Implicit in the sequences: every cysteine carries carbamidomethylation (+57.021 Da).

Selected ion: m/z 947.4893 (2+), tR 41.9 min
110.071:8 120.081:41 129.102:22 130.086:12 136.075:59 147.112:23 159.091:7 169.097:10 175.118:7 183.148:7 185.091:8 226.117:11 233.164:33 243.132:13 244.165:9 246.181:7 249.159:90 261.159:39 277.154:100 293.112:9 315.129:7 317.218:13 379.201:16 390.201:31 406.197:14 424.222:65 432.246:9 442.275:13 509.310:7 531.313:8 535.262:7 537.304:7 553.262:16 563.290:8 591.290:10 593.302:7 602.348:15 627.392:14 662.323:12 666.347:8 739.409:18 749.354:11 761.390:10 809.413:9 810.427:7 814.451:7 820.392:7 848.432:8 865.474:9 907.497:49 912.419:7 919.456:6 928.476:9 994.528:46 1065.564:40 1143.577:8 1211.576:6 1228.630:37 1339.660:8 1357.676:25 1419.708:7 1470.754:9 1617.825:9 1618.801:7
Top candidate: YIFLEYASPAHAVDAVK
Chance of being right: 99%
Modifications: none; Chemical formula: C90H132N20O25; Theoretical neutral mass: 1892.9672 Da; Cleavages seen: 14 of 16; Source protein: Eukaryotic translation initiation factor 3 subunit B (EIF3B, P55884); Location: 232-248; Stretches of unproven order: Y1-I2, P9-A10
Peak assignments:
| m/z | ion |
|---|---|
| 147.11 | y1 |
| 246.18 | y2 |
| 317.22 | y3 |
| 432.25 | y4 |
| 531.31 | y5 |
| 602.35 | y6 |
| 739.41 | y7 |
| 907.50 | y9 |
| 994.53 | y10 |
| 1065.56 | y11 |
| 1228.63 | y12 |
| 1357.68 | y13 |
| 1470.75 | y14 |
| 1617.83 | y15 |
| 809.41 | y15^2 |
| 277.15 | b2 |
| 424.22 | b3 |
| 537.30 | b4 |
| 666.35 | b5 |
| 129.10 | y1-18 |
| 130.09 | y1-17 |
| 1339.66 | y13-18 |
| 249.16 | a2 |
| 509.31 | a4 |
| 169.10 | int PA |
| 185.09 | int SP |
| 233.16 | int IF-28 |
| 243.13 | int LE |
| 261.16 | int IF |
| 293.11 | int EY |
| 390.20 | int FLE |
| 406.20 | int LEY |
| 553.26 | int FLEY |
| 591.29 | int PAHAVD |
| 110.07 | immonium H |
| 120.08 | immonium F |
| 136.08 | immonium Y |

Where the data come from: Organism(s): Homo sapiens. Sample conditions: run type: fraction series; strain: HCCLM3; material: cells; health: hepatocellular carcinoma; method: Q Exactive, data-dependent LC-MS/MS. Fragmentation type: HCD.